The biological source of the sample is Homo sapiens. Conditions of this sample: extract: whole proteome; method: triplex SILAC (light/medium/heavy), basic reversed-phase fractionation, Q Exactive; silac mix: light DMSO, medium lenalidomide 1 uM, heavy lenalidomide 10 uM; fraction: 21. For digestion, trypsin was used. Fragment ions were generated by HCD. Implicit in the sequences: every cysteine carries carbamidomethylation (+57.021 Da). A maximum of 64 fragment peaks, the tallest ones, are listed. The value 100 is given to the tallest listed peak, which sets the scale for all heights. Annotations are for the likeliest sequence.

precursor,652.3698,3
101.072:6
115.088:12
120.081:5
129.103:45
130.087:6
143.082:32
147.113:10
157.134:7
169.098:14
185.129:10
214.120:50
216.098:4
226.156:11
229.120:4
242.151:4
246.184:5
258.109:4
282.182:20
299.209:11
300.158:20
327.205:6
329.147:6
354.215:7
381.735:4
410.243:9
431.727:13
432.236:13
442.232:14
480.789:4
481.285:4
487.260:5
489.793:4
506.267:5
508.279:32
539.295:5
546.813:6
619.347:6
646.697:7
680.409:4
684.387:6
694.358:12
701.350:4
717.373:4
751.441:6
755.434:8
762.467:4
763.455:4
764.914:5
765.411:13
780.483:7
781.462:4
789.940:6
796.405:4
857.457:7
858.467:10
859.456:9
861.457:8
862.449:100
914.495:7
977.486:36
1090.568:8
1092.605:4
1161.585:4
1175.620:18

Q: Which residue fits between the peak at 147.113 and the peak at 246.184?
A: Taking the difference yields 99.071, in agreement with valine (V), residue mass 99.068.

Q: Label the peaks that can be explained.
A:
147.113 y1
246.184 y2
506.267 y4
619.347 y5
432.236 y7(2+)
1175.620 y10
764.914 y13(2+)
857.457 y15(2+)
780.483 b7
489.793 b9(2+)
1092.605 b10
546.813 b10(2+)
789.940 b14(2+)
129.103 y1-18
130.087 y1-17
410.243 b4-17
762.467 b7-18
763.455 b7-17
381.735 b7-18(2+)
480.789 b9-18(2+)
481.285 b9-17(2+)
646.697 precursor-17(3+)
101.072 imm. Q
120.081 imm. F

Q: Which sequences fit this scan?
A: KLANPKQPTNPFLEMVK
Assignment confidence: almost certain, 99%

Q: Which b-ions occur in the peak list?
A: b7, b9, b10 and b14.